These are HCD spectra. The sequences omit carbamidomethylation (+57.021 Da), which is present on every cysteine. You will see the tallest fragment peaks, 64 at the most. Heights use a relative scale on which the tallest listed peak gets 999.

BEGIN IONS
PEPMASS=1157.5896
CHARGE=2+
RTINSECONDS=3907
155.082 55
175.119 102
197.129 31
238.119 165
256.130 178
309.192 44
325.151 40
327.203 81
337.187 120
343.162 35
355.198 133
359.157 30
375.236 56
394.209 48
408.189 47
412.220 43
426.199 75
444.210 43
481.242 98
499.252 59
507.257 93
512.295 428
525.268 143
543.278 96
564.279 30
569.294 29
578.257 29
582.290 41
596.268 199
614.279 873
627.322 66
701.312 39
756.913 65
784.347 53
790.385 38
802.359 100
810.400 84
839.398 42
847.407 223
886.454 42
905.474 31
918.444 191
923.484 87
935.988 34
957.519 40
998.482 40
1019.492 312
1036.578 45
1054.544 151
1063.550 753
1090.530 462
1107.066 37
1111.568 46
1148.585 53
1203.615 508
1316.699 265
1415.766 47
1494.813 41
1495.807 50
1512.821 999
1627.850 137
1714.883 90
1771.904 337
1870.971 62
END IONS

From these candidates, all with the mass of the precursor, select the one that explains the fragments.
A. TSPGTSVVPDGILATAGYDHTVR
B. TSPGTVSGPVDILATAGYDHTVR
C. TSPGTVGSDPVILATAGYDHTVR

C: TSPGTVGSDPVILATAGYDHTVR. Series b and y, matched ions: 19 for A, 23 for B and 28 for C.

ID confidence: 99%
Annotation:
mz,ion
155.08,internal-PG
175.12,y1
197.13,internal-PV
238.12,internal-PGT-H2O
256.13,internal-PGT
325.15,b4-H2O
343.16,b4
355.20,internal-PGTV
359.16,internal-VGSD
375.24,y3
412.22,internal-PGTVG
426.20,b5-H2O
444.21,b5
499.25,internal-PGTVGS
512.30,y4
525.27,b6-H2O
543.28,b6
582.29,b7-H2O
627.32,y5
756.91,y14 2+
784.35,b9-H2O
790.39,y6
802.36,b9
847.41,y7
886.45,y17 2+
918.44,y8
935.99,y18 2+
998.48,b11
1019.49,y9
1054.54,y21-H2O 2+
1063.55,y21 2+
1090.53,y10
1107.07,y22 2+
1111.57,b12
1148.59,p-H2O 2+
1203.62,y11
1316.70,y12
1415.77,y13
1494.81,y14-H2O
1495.81,y14-NH3
1512.82,y14
1627.85,y15
1714.88,y16
1771.90,y17
1870.97,y18